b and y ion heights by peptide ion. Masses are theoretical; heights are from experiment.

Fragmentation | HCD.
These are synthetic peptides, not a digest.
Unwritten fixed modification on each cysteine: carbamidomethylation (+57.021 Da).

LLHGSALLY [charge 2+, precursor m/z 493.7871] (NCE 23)
[182.081,100%] y1
[227.175,1%] b2
[295.165,27%] y2
[346.708,6%] b7 2+
[364.234,2%] b3
[403.250,11%] b8 2+
[508.288,1%] b5
[579.325,13%] b6
[692.409,95%] b7
[805.493,89%] b8

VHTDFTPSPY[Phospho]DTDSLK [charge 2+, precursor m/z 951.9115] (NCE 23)
[147.113,3%] y1
[237.135,54%] b2
[260.197,2%] y2
[338.182,19%] b3
[347.229,12%] y3
[453.209,15%] b4
[462.256,3%] y4
[563.304,10%] y5
[600.278,30%] b5
[701.325,69%] b6
[822.317,3%] b14 2+
[833.848,4%] y14 2+
[878.859,4%] b15 2+
[885.410,10%] b8
[902.377,26%] y15 2+
[1018.413,20%] y8
[1105.445,8%] y9
[1202.498,100%] y10
[1303.545,27%] y11
[1340.520,7%] b11
[1450.614,14%] y12
[1565.641,11%] y13
[1666.688,20%] y14

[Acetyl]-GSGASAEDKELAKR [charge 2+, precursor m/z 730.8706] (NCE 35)
[175.119,49%] y1
[187.071,7%] b2
[244.093,100%] b3
[303.214,12%] y2
[315.130,55%] b4
[374.251,22%] y3
[402.162,16%] b5
[430.253,5%] y7 2+
[473.199,3%] b6
[487.335,31%] y4
[494.775,5%] y8 2+
[530.293,21%] y9 2+
[573.809,31%] y10 2+
[609.328,14%] y11 2+
[616.378,34%] y5
[637.839,19%] y12 2+
[681.355,14%] y13 2+
[744.473,61%] y6
[859.500,44%] y7
[974.406,6%] b10
[988.542,55%] y8
[1059.579,51%] y9
[1146.611,67%] y10
[1217.648,11%] y11
[1274.670,6%] y12

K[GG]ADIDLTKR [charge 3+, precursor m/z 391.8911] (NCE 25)
[175.119,16%] y1
[202.634,10%] y3 2+
[259.176,86%] y4 2+
[303.214,22%] y2
[314.182,7%] b2
[316.690,19%] y5 2+
[329.164,2%] b5 2+
[404.262,79%] y3
[429.209,29%] b3
[430.745,73%] y7 2+
[466.264,100%] y8 2+
[517.346,41%] y4
[542.293,9%] b4
[632.373,46%] y5
[657.320,23%] b5
[745.457,9%] y6
[770.404,2%] b6
[860.484,13%] y7
[931.521,13%] y8

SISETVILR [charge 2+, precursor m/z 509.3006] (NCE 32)
[175.119,13%] y1
[201.123,19%] b2
[288.155,2%] b3
[288.203,3%] y2
[401.287,7%] y3
[417.198,2%] b4
[500.355,7%] y4
[601.403,20%] y5
[730.446,10%] y6
[817.478,100%] y7

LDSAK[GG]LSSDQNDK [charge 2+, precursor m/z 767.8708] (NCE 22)
[147.113,9%] y1
[229.118,9%] b2
[262.140,7%] y2
[387.187,8%] b4
[504.241,23%] y4
[574.781,17%] y9 2+
[610.299,18%] y10 2+
[619.268,10%] y5
[629.325,63%] b5
[653.815,100%] y11 2+
[706.300,34%] y6
[711.329,30%] y12 2+
[742.409,66%] b6
[793.332,97%] y7
[829.441,27%] b7
[906.416,96%] y8
[916.473,8%] b8
[1031.500,20%] b9
[1148.554,31%] y9
[1388.629,14%] b12

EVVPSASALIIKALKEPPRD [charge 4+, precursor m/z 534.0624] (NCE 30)
[134.045,3%] y1
[229.118,20%] b2
[242.629,5%] y4 2+
[290.146,1%] y2
[328.187,3%] b3
[371.198,1%] y6 2+
[387.199,3%] y3
[463.259,3%] y8 2+
[464.957,1%] y12 3+
[484.251,18%] y4
[517.647,2%] y14 3+
[527.306,7%] y9 2+
[541.326,4%] y15 3+
[570.337,7%] y16 3+
[583.848,7%] y10 2+
[602.688,100%] y17 3+
[613.294,7%] y5
[635.710,7%] y18 3+
[640.390,10%] y11 2+
[696.927,7%] b14 2+
[732.451,4%] y13 2+
[741.389,4%] y6
[775.967,9%] y14 2+
[811.485,11%] y15 2+
[854.473,3%] y7
[855.001,16%] y16 2+
[903.528,1%] y17 2+
[925.510,2%] y8
[1053.605,1%] y9

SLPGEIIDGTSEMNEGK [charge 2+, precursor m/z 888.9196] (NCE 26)
[201.123,2%] b2
[204.134,2%] y2
[333.177,1%] y3
[447.220,2%] y4
[484.240,2%] b5
[578.260,2%] y5
[597.324,3%] b6
[707.303,1%] y6
[710.408,1%] b7
[788.862,100%] y15 2+
[794.335,4%] y7
[895.383,2%] y8
[952.404,9%] y9
[1067.431,12%] y10
[1180.515,12%] y11
[1293.599,5%] y12
[1479.663,1%] y14
[1576.716,2%] y15

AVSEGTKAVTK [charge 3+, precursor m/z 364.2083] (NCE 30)
[147.113,29%] y1
[171.113,28%] b2
[248.160,29%] y2
[258.145,1%] b3
[273.684,2%] y5 2+
[324.208,3%] y6 2+
[347.229,10%] y3
[352.719,33%] y7 2+
[417.240,15%] y8 2+
[418.266,19%] y4
[460.756,100%] y9 2+
[510.290,10%] y10 2+
[546.361,13%] y5
[647.409,9%] y6
[673.352,14%] b7
[704.430,72%] y7
[833.473,9%] y8
[920.505,8%] y9

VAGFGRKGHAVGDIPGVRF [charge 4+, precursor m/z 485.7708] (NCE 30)
[166.086,2%] y1
[171.113,6%] b2
[228.134,2%] b3
[288.169,71%] y5 2+
[322.187,1%] y2
[418.223,5%] b13 3+
[421.256,5%] y3
[455.754,5%] b9 2+
[478.277,43%] y4
[491.272,6%] b10 2+
[540.807,6%] b11 2+
[569.317,2%] b12 2+
[575.330,72%] y5
[584.317,5%] y11 2+
[590.657,3%] y17 3+
[612.828,3%] y12 2+
[614.336,5%] y18 3+
[626.831,100%] b13 2+
[683.373,19%] b14 2+
[688.414,1%] y6
[860.462,2%] y8
[910.501,1%] b9

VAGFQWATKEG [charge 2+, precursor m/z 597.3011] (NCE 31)
[171.113,100%] b2
[205.082,6%] y2
[228.134,60%] b3
[333.177,44%] y3
[375.203,14%] b4
[434.225,50%] y4
[503.261,14%] b5
[505.262,56%] y5
[547.767,6%] y10 2+
[559.785,16%] b10 2+
[689.341,8%] b6
[691.341,92%] y6
[760.378,12%] b7
[819.400,36%] y7
[861.425,7%] b8
[966.468,14%] y8
[1023.489,94%] y9
[1094.526,49%] y10

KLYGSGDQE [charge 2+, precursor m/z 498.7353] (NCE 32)
[148.060,70%] y1
[242.186,28%] b2
[276.119,10%] y2
[405.250,42%] b3
[462.271,10%] b4
[549.303,18%] b5
[592.221,4%] y6
[606.325,20%] b6
[721.352,100%] b7
[755.284,8%] y7
[849.410,30%] b8

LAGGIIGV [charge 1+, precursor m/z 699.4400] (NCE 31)
[175.108,2%] y2
[185.128,6%] b2
[242.150,4%] b3
[288.192,12%] y3
[299.171,100%] b4
[412.255,85%] b5
[515.319,1%] y6
[525.340,11%] b6
[582.361,4%] b7